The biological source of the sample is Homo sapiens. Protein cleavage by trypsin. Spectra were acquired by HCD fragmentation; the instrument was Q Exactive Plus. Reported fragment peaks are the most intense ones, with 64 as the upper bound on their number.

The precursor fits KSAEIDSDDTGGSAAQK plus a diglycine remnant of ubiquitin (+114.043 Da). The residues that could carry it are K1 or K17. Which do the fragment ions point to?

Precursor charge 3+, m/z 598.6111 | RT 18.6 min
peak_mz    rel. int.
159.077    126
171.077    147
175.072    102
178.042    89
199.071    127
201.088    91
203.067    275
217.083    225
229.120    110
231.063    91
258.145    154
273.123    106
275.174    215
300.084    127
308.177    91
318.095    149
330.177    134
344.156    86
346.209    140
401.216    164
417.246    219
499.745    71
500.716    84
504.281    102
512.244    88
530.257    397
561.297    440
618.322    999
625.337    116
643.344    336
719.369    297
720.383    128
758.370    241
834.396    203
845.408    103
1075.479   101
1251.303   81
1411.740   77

K1 is the site: K[+114.0429]SAEIDSDDTGGSAAQK. Take b4 at 530.257, y6 at 561.297 and b5 at 643.344: this evidence fits K1 and not K17.

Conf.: very high, 99%
Fragment ions: 275.174 (y2); 346.209 (y3); 417.246 (y4); 504.281 (y5); 561.297 (y6); 618.322 (y7); 719.369 (y8); 834.396 (y9); 330.177 (b2); 401.216 (b3); 530.257 (b4); 643.344 (b5); 758.370 (b6); 845.408 (b7); 258.145 (y2-NH3); 512.244 (b4-H2O); 625.337 (b5-H2O); 159.077 (int. SA); 175.072 (int. DS-CO); 199.071 (int. DT-H2O); 201.088 (int. AE); 203.067 (int. DS); 217.083 (int. DT); 229.120 (int. ID); 231.063 (int. DD); 273.123 (int. GGSA); 300.084 (int. DSD-H2O); 318.095 (int. DSD)